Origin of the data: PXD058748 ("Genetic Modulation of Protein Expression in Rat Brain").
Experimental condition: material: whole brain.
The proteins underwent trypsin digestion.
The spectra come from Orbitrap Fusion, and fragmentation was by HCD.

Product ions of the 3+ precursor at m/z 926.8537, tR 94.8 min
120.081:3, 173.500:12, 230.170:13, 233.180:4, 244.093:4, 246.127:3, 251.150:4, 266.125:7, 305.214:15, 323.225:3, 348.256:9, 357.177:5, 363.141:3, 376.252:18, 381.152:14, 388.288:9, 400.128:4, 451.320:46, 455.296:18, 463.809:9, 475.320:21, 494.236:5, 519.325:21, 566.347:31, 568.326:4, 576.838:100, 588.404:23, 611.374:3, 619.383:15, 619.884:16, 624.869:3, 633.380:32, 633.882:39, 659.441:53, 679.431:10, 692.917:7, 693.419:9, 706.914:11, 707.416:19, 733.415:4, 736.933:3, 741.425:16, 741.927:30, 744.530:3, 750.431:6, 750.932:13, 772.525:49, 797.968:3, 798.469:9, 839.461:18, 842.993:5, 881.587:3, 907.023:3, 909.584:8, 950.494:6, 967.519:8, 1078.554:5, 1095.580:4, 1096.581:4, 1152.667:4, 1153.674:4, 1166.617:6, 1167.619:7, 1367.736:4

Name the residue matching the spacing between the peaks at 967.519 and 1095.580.
The peaks are 128.061 apart, matching glutamine (Q) with residue mass 128.059.

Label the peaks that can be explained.
120.081 (imm(F)), 244.093 (int QD), 251.150 (int LH), 266.125 (int HQ), 305.214 (tag ion), 348.256 (a1), 357.177 (int QDL), 376.252 (b1), 381.152 (int HQD), 451.320 (y1), 455.296 (b6++), 475.320 (b2), 494.236 (int LHQD), 519.325 (b7++), 566.347 (y2), 568.326 (b8-NH3++), 576.838 (b8++), 588.404 (b3), 624.869 (b9-NH3++), 633.380 (b9++), 633.882 (b9++ iso1), 659.441 (b4), 679.431 (y3), 706.914 (b10++), 741.425 (b11-H2O++), 744.530 (a5), 750.431 (b11++), 772.525 (b5), 797.968 (b12-H2O++), 839.461 (y4), 881.587 (a6), 909.584 (b6), 950.494 (y5-NH3), 967.519 (y5), 1078.554 (y6-NH3), 1095.580 (y6), 1096.581 (y6 iso1), 1152.667 (b8), 1153.674 (b8 iso1), 1166.617 (y7), 1167.619 (y7 iso1)

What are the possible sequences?
1. [TMTpro]-AVLALHQDLFSLAQQC[Carbamidomethyl]IDK[TMTpro]: very strong

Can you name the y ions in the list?
y1, y2, y3, y4, y5, y6 and y7.